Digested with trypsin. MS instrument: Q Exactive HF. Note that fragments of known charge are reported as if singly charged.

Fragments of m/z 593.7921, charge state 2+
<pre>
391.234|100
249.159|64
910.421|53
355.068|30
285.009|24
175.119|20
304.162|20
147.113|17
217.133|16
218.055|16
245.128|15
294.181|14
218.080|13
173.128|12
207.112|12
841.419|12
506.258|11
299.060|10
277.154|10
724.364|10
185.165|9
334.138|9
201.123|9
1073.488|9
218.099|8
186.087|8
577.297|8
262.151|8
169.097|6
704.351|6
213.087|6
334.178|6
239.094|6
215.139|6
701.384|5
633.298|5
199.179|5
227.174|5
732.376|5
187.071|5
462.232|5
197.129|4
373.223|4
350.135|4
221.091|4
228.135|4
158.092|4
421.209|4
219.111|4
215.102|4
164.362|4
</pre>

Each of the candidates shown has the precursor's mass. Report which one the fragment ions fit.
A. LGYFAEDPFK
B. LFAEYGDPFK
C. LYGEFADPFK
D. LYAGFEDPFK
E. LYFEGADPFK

It is C, LYGEFADPFK.

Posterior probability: 99%
Fragment assignments: 147.113 [y1]; 187.071 [internal GE]; 213.087 [internal DP]; 217.133 [internal PF-28]; 219.111 [internal FA]; 221.091 [internal YG]; 245.128 [internal PF]; 249.159 [a2]; 277.154 [b2]; 294.181 [y2]; 334.138 [internal GEF]; 334.178 [b3]; 350.135 [internal YGE]; 373.223 [y3-18]; 391.234 [y3]; 506.258 [y4]; 577.297 [y5]; 724.364 [y6]; 910.421 [y8]; 1073.488 [y9]